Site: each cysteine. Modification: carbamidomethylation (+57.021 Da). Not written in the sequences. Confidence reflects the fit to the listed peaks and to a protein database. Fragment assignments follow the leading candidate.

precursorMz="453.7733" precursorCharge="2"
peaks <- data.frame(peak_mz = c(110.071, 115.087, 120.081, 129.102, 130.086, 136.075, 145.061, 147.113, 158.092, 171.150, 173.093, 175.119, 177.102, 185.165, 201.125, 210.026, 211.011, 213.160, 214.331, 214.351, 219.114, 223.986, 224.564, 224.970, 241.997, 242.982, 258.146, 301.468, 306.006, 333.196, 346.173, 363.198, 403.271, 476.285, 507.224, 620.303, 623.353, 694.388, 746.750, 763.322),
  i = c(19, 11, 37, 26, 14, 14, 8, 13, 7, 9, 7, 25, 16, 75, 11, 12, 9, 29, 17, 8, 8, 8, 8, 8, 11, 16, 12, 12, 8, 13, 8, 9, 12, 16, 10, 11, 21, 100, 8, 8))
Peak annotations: 175.119 is y(1) +R, 363.198 is y(3) +TS, 476.285 is y(4) +L, 623.353 is y(5) +F, 694.388 is y(6) +A, 213.160 is b(2) +LV, 158.092 is y(1)-NH3, 346.173 is y(3)-NH3, 185.165 is a(2), 219.114 is AF internal, 120.081 is imm(F)
Best hit: LVAFLTSR, confident, 99%
Chemical formula: C42H71N11O11
Precursor error: -1.5 ppm
Residues whose order the peaks leave open: L1-V2, T6-S7

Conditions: Sample species: Sus scrofa domesticus. For digestion, trypsin was used. Acquisition details: instrument Q Exactive HF, fragmentation HCD.